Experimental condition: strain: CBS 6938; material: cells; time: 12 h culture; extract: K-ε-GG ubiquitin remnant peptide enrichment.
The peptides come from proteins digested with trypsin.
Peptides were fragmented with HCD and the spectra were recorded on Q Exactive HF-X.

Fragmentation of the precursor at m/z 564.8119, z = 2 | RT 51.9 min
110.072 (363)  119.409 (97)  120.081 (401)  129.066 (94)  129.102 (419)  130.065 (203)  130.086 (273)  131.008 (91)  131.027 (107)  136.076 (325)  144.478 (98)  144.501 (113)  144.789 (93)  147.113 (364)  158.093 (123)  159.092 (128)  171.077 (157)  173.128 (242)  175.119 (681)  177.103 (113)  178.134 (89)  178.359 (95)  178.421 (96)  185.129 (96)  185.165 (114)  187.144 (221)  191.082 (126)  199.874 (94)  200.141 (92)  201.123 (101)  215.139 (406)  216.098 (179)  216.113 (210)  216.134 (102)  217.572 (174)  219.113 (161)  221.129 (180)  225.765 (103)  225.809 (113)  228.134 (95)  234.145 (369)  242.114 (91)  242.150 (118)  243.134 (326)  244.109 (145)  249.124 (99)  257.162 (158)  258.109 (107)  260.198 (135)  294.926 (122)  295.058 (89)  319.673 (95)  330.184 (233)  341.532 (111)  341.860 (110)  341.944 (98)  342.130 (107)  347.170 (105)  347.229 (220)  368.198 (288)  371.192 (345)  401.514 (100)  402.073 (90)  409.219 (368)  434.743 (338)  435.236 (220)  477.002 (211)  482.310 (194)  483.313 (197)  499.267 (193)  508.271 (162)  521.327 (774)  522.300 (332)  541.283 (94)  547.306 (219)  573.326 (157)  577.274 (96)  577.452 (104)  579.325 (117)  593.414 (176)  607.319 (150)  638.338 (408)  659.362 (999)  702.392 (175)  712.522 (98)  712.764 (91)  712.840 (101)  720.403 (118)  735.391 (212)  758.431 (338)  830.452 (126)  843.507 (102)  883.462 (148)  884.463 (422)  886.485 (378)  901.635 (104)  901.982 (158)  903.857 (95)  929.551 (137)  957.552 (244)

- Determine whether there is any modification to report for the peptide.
  The answer is no.

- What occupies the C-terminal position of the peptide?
  Arginine, i.e. R.

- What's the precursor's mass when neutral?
  Neutral mass: 1127.609 Da; formula: (m/z − 1.00728) × 2.

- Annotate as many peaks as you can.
  y1 +R 175.119; y3 +FS 409.219; y4 +I 522.300; y5 +H 659.362; y5²⁺ 330.184; y6 +V 758.431; y7 +Q 886.485; y8²⁺ +E 508.271; b2 +LE 243.134; b3 +Q 371.192; b5 +VH 607.319; b6 +I 720.403; y1-NH3 158.093; y7-H2O²⁺ 434.743; y7-NH3²⁺ 435.236; y8-H2O²⁺ 499.267; b6-H2O 702.392; a2 215.139; a5 579.325; immonium H 110.072; immonium F 120.081

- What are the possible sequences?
  LEQVHIFSR
Match confidence: 0.99

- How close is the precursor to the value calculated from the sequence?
  We calculate m/z 564.8116, so the error is +0.4 ppm.